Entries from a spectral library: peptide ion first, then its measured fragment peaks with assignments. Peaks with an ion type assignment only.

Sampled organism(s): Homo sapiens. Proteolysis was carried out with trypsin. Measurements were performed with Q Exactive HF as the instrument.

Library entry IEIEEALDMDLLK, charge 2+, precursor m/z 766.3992
147.112	17	y_1
215.138	72	a_2
225.122	8	b_2-H2O
243.132	100	b_2
260.196	8	y_2
356.216	8	b_3
373.280	9	y_3
619.347	16	y_5
734.367	14	y_6
847.454	10	y_7
918.490	14	y_8
1047.525	17	y_9
1176.567	17	y_10
1289.684	15	y_11
Estimated confidence: 99%

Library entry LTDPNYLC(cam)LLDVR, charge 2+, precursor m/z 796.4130
175.118	61	y_1
187.143	20	a_2
197.130	19	b_2-H2O
274.188	100	y_2
375.168	26	PNY internal
389.216	17	y_3
615.380	16	y_5
775.424	53	y_6
888.501	55	y_7
1051.570	36	y_8
1165.599	20	y_9
1262.648	37	y_10
Estimated confidence: 99%

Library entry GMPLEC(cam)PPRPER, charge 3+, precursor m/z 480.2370
161.074	25	a_2
175.118	39	y_1
183.150	42	PL-CO internal
189.070	10	b_2
211.144	18	PL internal
367.701	9	y_6-NH3++
376.216	12	y_6++
401.215	8	y_3
417.552	15	y_10+++
456.229	39	y_7++
511.750	19	y_8-H2O++
520.752	75	y_8++
577.299	100	y_9++
625.818	71	y_10++
734.389	13	y_6-NH3
894.415	7	y_7-NH3
Estimated confidence: 99%